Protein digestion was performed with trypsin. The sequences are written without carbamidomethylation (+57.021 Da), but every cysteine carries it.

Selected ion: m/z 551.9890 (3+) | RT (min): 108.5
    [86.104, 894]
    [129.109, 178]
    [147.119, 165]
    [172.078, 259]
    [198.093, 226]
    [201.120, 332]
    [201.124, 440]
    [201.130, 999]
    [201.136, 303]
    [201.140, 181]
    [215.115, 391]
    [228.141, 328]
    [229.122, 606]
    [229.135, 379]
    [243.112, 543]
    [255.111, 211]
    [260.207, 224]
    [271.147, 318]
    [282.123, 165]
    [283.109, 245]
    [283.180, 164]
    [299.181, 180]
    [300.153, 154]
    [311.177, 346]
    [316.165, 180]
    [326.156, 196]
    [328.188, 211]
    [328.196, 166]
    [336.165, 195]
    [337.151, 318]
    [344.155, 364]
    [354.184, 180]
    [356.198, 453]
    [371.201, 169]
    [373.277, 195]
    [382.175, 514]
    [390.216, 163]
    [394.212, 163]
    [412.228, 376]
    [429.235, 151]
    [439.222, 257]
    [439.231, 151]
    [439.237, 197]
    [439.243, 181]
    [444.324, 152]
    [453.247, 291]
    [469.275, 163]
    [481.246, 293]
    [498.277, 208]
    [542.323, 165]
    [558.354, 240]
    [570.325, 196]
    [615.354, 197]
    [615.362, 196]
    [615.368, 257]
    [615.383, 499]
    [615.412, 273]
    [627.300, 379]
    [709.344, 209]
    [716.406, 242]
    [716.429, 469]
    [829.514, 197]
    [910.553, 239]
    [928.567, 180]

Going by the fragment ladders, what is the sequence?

The precursor has m/z 551.9890 and charge 3+, which gives a neutral mass of 1652.945 Da.

Start at 19.018 (water plus a proton) and follow the y series from the C-terminus:
y1 147.119: +128.101 = K
y3 373.277: +226.158 = a mass that would fit L/I + L/I
y4 444.324: +71.047 = A
y? 558.354: +114.030 = a mass that would fit N, or G + G
y? 615.383: +57.029 = G
y? 716.429: +101.046 = T
y? 829.514: +113.085 = L/I
y? 928.567: +99.053 = V
Gap between the last y ion and the whole peptide (MH+): 725.39 = a stretch of undetermined residues

For the b series, read from the N-terminus and start from a proton (1.007):
b2 229.122: +228.115 = possibly D + L/I, or E + V (order not shown)
b3 328.188: +99.066 = V
b? 627.300: +299.112 = a stretch of undetermined residues

b 627.300 plus y 928.567 differs from the neutral mass plus two protons by 99.09 = V

Together the steps give (228.115 Da)V(299.112 Da)VVLTG(114.030 Da)A(226.158 Da)K, with each open stretch written as its mass. I and L are not distinguished.

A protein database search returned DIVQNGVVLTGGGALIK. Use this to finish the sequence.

DI weighs 228.111, for the gap of 228.115.
QNG weighs 299.123, for the gap of 299.112.
GG weighs 114.043, for the gap of 114.030.
LI weighs 226.168, for the gap of 226.158.
Its calculated mass is 1652.946 Da, and the precursor gives 1652.945.

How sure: near certain, 99%
Annotation:
147.119  y(1)
201.124  a(2)
229.122  b(2)
243.112  internal GGGA
328.188  b(3)
373.277  y(3)
439.222  b(4)-NH3
444.324  y(4)
558.354  y(6)
615.383  y(7)
627.300  b(6)
709.344  b(7)-NH3
716.429  y(8)
829.514  y(9)
910.553  y(10)-H2O
928.567  y(10)